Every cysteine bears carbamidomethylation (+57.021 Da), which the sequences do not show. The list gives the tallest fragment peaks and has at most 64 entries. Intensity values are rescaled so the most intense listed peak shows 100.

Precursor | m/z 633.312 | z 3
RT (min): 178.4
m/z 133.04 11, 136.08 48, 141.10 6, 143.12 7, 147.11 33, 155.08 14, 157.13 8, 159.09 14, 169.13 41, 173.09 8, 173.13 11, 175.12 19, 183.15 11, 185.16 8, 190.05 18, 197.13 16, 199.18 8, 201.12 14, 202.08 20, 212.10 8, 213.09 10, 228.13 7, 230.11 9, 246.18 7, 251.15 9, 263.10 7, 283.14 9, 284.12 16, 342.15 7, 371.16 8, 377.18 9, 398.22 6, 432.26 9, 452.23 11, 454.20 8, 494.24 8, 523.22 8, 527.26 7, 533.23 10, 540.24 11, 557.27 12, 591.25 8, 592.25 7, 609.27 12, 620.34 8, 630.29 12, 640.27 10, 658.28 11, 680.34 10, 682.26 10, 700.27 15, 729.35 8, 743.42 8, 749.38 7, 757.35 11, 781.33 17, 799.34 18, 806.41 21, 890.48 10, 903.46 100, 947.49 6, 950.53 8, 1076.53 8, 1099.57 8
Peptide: QTFYCVPVPGESTWVK, probability 99%
Modifications: only the fixed ones; Molecular formula: C88H128N20O25S; Organism: Homo sapiens; Order not fixed by the main ion series: Q1-T2, P7-V8, S12-T13
Fragment matches:
  903.46 y8
  136.08 immonium Y
  169.13 internal VP-CO
  147.11 y1
  806.41 y7
  799.34 b6
  781.33 b6-H2O
  284.12 internal PGE
  197.13 internal VP
  700.27 b5
  155.08 internal PG
  159.09 immonium W
  658.28 internal PGESTW
  540.24 b4
  452.23 y8^2+
  133.04 immonium C(cam)
  682.26 b5-H2O
  213.09 b2-NH3
  377.18 b3
  432.26 y3
  230.11 b2
  523.22 b4-NH3
  1099.57 y10
  620.34 y5
  371.16 internal PGES
  212.10 b2-H2O
  749.38 y6
  246.18 y2

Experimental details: The sample under study is from Homo sapiens. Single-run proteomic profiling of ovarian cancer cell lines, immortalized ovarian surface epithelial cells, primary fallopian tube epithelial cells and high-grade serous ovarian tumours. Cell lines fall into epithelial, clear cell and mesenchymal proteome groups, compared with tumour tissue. The sample: material: cell line; strain: JHOS4. Enzymatic digestion was performed using trypsin. Frag. method: HCD.